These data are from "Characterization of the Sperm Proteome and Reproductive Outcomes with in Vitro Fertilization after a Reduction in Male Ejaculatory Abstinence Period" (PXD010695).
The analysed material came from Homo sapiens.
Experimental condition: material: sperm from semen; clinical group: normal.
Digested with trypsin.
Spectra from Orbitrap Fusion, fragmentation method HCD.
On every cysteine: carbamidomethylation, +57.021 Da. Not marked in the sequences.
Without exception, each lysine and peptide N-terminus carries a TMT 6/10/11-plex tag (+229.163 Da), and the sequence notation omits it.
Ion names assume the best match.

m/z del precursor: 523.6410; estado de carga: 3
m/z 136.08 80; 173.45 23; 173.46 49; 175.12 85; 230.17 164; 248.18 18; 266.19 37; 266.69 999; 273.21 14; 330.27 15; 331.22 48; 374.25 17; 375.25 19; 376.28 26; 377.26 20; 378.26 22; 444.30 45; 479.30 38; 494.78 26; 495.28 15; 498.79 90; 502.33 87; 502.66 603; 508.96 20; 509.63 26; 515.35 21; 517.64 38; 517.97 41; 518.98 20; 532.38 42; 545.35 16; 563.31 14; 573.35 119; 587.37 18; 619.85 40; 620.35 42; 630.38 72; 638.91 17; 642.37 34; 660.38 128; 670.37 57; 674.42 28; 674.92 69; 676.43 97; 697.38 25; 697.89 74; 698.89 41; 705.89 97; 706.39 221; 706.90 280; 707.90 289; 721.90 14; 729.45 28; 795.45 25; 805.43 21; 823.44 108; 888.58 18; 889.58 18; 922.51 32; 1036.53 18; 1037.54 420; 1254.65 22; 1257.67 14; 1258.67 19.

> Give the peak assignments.
136.08: Y immonium | 175.12: y(1)+ | 230.17: tag ion | 266.69: y(2)++ | 331.22: b(1)+ | 444.30: b(2)+ | 498.79: y(6)++ | 515.35: y(2)-NH3+ | 517.64: precursor-H2O+++ | 517.97: precursor-NH3+++ | 532.38: y(2)+ | 545.35: a(3)+ | 563.31: y(7)++ | 573.35: b(3)+ | 619.85: y(8)++ | 620.35: y(8)++ isotope | 630.38: y(3)-NH3+ | 642.37: b(4)-H2O+ | 660.38: b(4)+ | 729.45: y(4)-NH3+ | 795.45: a(5)+ | 805.43: b(5)-H2O+ | 823.44: b(5)+ | 922.51: b(6)+ | 1037.54: b(7)+

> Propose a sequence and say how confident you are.
TIESYVDKR
Match probability: 0.99

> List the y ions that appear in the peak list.
y1, y2, y6, y7 and y8.

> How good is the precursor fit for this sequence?
The m/z calculates to 523.6398, so the error is +2.3 ppm.

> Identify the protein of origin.
Dynein axonemal heavy chain 5 (DNAH5, Q8TE73), residues 2631 to 2639; the same sequence is also encoded elsewhere (other genes: 1).